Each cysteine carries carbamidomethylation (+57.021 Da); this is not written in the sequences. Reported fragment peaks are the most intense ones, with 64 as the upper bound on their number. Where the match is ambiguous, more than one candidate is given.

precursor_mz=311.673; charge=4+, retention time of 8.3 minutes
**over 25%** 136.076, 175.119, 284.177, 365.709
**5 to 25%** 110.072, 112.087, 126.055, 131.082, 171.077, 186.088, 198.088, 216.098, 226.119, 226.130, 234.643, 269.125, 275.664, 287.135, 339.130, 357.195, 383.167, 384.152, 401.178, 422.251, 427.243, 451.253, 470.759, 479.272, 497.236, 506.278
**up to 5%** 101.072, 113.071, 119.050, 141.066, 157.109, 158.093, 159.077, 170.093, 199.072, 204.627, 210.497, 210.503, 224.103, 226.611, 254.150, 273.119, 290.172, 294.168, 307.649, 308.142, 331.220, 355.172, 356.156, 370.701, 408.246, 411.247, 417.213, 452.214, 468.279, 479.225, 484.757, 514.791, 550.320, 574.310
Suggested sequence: QSANLYVHRR - 99%
PTMs: none; Molecular formula: C53H86N20O15; Calculated mass: 1242.6582 Da; Matched intensity: 81%; Cleavages seen: 8 of 9; Source protein: Zinc finger protein 721 (ZNF721, Q8TF20); Residues whose order the peaks leave open: Q1-S2
Peak annotations: 284.177: y4++; 365.709: y5++; 136.076: Y immonium; 175.119: y1; 234.643: y3++; 383.167: b4-H2O; 470.759: y7-NH3++; 422.251: y6++; 401.178: b4; 451.253: y3-NH3; 226.130: y3-NH3++; 506.278: y8-NH3++; 497.236: b5-NH3; 110.072: H immonium; 384.152: b4-NH3; 479.272: y7++; 131.082: int SA-CO; 112.087: R-NH3 immonium; 275.664: y4-NH3++; 269.125: b3-H2O; 186.088: int AN; 216.098: b2; 287.135: b3; 198.088: b2-H2O; 199.072: b2-NH3; 550.320: y4-NH3; 468.279: y3; 514.791: y8++; 141.066: int SA-H2O; 159.077: int SA; 294.168: int HR; 157.109: y1-H2O; 158.093: y1-NH3; 101.072: a1; 331.220: y2; 273.119: int SAN

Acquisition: This sample is of Homo sapiens origin. Recorded for this sample: strain: U2OS; material: cells; method: Q Exactive HF; fraction: F6. Protein cleavage by trypsin. The experiment used HCD for fragmentation.